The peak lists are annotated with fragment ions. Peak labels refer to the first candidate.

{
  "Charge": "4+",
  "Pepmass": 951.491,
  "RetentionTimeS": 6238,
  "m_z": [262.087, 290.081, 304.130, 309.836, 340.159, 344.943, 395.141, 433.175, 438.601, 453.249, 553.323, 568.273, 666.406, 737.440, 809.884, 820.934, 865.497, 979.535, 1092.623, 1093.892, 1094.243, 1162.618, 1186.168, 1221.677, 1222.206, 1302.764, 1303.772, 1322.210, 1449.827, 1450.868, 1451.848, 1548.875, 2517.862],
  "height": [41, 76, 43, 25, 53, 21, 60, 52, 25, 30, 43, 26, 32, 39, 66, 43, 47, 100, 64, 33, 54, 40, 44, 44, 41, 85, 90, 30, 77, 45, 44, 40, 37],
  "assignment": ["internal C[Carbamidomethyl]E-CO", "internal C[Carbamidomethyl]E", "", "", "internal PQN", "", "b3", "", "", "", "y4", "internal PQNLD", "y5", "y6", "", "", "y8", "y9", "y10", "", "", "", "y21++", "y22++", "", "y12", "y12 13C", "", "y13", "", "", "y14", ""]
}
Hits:
1) SFC[Carbamidomethyl]EPQNLDGNVAMQLAEHIVFPILNGAALHIQR (confidence 0.90)
Modifications: carbamidomethylation on C3
Intensity explained: 61%
Bond coverage: 12 of 33
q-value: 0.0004
Precursor neutral mass: 3801.935 Da

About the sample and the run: The digest was prepared with trypsin. Ion dissociation was performed by HCD.